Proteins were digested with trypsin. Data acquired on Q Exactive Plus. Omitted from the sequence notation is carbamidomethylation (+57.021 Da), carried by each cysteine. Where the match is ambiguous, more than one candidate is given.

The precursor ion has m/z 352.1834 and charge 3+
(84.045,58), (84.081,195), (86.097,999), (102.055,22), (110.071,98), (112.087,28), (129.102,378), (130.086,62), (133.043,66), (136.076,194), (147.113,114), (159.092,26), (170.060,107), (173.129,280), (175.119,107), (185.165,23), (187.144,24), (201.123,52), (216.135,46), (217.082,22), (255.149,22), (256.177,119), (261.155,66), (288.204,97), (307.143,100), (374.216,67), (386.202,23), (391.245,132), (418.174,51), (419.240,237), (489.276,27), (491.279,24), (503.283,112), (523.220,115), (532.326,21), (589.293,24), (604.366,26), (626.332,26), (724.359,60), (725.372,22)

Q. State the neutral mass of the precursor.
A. From (m/z − 1.00728) × 3 we get 1053.528 Da.

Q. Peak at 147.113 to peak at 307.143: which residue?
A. A residue mass of 160.031, that of cysteine (C) with carbamidomethylation, matches the observed gap of 160.030.

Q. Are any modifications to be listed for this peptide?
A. None to report.

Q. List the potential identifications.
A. RVYLSECK
How sure: 99%

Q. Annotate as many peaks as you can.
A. 84.045 is Imm-E-18; 84.081 is Imm-K-17; 86.097 is Imm-L/I; 102.055 is Imm-E; 112.087 is Imm-R-17; 129.102 is y1-18; 130.086 is y1-17; 133.043 is Imm-C(cam); 136.076 is Imm-Y; 147.113 is y1; 173.129 is internal LS-28; 201.123 is internal LS; 217.082 is internal SE; 256.177 is b2; 307.143 is y2; 391.245 is a3; 418.174 is y3-18; 419.240 is b3; 523.220 is y4; 532.326 is b4

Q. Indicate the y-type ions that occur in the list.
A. y1, y2 and y4.

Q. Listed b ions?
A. b2, b3 and b4.

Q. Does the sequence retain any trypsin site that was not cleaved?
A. Uncut after R1; total 1.